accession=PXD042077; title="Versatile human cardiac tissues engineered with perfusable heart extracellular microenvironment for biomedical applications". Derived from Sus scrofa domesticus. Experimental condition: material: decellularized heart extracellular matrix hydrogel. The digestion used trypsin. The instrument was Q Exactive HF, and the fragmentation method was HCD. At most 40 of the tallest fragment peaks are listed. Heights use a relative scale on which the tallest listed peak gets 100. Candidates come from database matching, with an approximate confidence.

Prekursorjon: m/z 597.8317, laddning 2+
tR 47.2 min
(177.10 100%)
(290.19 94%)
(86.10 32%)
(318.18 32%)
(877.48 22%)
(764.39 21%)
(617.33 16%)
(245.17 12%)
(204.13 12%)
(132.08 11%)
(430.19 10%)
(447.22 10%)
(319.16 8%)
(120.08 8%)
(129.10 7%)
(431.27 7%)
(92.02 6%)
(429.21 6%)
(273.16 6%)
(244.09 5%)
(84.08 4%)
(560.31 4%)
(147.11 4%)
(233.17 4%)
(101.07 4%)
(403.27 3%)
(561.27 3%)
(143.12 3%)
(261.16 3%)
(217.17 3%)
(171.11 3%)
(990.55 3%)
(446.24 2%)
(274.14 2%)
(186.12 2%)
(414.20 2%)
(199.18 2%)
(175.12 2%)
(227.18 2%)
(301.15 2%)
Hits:
- [Carbamidomethyl]-FLLFGIQDGK (0.85)
- none of these (0.15)
PTMs: carbamidomethylation on the N-terminus
Calculated mass: 1193.6445 Da
Precursor error: +3.7 ppm
Share of listed intensity explained: 91%
Bonds covered: 9 of 9
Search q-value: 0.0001
Measured neutral mass: 1193.649 Da
Peak annotations:
Imm-K-NH3: 84.08
Imm-L/I: 86.10
Imm-Q: 101.07
Imm-F: 120.08
y1-H2O: 129.10
internal GI-CO: 143.12
y1: 147.11
internal GI: 171.11
a1: 177.10
y2-H2O: 186.12
internal LL-CO: 199.18
y2: 204.13
internal LL: 227.18
internal LF-CO: 233.17
internal QD: 244.09
internal LF: 261.16
a2: 290.19
y3-H2O: 301.15
b2: 318.18
y3: 319.16
a3: 403.27
internal GIQD: 414.20
y4-H2O: 429.21
y4-NH3: 430.19
b3: 431.27
internal FGIQ: 446.24
y4: 447.22
y5: 560.31
y6: 617.33
y7: 764.39
y8: 877.48
y9: 990.55